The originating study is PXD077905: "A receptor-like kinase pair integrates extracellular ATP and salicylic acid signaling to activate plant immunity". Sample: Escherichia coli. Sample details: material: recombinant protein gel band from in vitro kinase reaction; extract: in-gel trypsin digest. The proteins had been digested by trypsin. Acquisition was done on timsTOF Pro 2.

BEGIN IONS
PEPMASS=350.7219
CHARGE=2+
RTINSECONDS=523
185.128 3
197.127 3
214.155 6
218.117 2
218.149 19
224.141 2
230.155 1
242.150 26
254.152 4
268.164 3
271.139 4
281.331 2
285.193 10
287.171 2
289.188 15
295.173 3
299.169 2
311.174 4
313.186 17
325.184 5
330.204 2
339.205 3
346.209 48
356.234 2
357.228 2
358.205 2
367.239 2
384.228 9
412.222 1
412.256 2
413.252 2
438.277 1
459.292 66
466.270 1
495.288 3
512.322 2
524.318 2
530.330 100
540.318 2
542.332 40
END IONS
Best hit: AVALQAK
Match probability: 0.75
Other possibilities: another sequence or form [0.25]
Fragment assignments: 530.330 y5, 459.292 y4, 346.209 y3, 242.150 b3, 218.149 y2, 313.186 internal ALQ, 214.155 a3, 185.128 internal AL, 224.141 b3-18, 412.256 internal VALQ, 466.270 b5-17